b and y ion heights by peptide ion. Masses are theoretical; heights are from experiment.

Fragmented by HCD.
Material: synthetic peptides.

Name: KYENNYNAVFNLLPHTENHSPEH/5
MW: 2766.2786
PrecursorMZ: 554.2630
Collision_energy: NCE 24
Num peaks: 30
156.08 18 y1
292.17 3 b2
325.15 5 b5(2+)
382.17 6 y3
395.51 5 y10(3+)
406.68 5 b6(2+)
421.21 6 b3
433.20 2 y11(3+)
463.70 10 b7(2+)
469.20 4 y4
470.90 3 y12(3+)
499.22 21 b8(2+)
508.91 11 y13(3+)
535.25 8 b4
544.23 6 y9(2+)
557.93 100 y14(3+)
590.96 25 y15(3+)
592.76 86 y10(2+)
614.64 17 y16(3+)
649.29 82 b5
649.30 82 y11(2+)
652.65 10 y17(3+)
705.84 30 y12(2+)
762.86 36 y13(2+)
812.36 15 b6
836.40 45 y14(2+)
885.93 16 y15(2+)
926.40 10 b7
997.44 13 b8
1184.51 5 y10

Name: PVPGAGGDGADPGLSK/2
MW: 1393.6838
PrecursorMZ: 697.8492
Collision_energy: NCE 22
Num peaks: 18
147.11 1 y1
197.13 5 b2
234.14 1 y2
351.20 1 b4
422.24 1 b5
479.26 1 b6
501.30 12 y5
599.79 100 y14(2+)
616.33 1 y6
649.32 1 y15(2+)
651.31 1 b8
744.39 1 y8
779.37 1 b10
894.40 5 b11
916.44 1 y10
973.46 1 y11
1101.52 1 y13
1198.57 5 y14

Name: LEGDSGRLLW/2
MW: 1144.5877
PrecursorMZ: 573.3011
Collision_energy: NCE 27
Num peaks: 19
205.10 24 y1
243.13 37 b2
300.16 3 b3
318.18 7 y2
358.17 1 b7(2+)
414.71 3 b8(2+)
415.18 4 b4
471.26 2 b9(2+)
502.21 1 b5
516.76 2 y9(2+)
587.37 1 y4
644.39 5 y5
715.34 2 b7
731.42 18 y6
828.42 9 b8
846.45 7 y7
903.47 100 y8
941.51 20 b9
1032.51 21 y9